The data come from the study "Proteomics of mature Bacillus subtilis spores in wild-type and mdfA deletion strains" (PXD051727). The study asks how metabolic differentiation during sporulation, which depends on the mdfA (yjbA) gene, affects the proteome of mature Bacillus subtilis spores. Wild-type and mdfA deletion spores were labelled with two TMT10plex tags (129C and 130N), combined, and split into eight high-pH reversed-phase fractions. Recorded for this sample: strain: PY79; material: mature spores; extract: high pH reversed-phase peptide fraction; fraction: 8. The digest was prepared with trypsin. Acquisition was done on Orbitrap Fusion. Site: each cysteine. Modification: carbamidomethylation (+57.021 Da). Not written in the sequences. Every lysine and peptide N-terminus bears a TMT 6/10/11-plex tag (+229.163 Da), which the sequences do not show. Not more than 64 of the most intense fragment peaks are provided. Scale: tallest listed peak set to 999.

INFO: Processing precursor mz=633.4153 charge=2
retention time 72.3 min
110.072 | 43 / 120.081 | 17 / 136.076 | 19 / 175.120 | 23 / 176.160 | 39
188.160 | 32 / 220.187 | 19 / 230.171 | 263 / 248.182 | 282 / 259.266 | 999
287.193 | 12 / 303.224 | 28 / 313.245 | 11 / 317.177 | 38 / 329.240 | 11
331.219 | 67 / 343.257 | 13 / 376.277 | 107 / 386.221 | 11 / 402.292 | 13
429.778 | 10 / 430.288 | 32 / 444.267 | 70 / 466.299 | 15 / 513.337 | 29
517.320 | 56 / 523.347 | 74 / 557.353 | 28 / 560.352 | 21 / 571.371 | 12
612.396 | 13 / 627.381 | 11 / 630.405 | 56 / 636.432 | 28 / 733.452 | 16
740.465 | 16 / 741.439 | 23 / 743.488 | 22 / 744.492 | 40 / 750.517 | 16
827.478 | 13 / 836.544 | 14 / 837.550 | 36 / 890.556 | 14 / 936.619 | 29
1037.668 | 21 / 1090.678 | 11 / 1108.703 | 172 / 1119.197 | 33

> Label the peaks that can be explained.
230.171 -> tag ion; 376.277 -> y1; 523.347 -> y2; 331.219 -> b1; 517.320 -> b3; 630.405 -> b4; 430.288 -> b2; 303.224 -> a1; 636.432 -> y3; 743.488 -> b5; 120.081 -> F immonium; 836.544 -> y5; 890.556 -> b6; 402.292 -> a2; 612.396 -> b4-H2O

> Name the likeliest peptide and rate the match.
TVSLIFK (confident)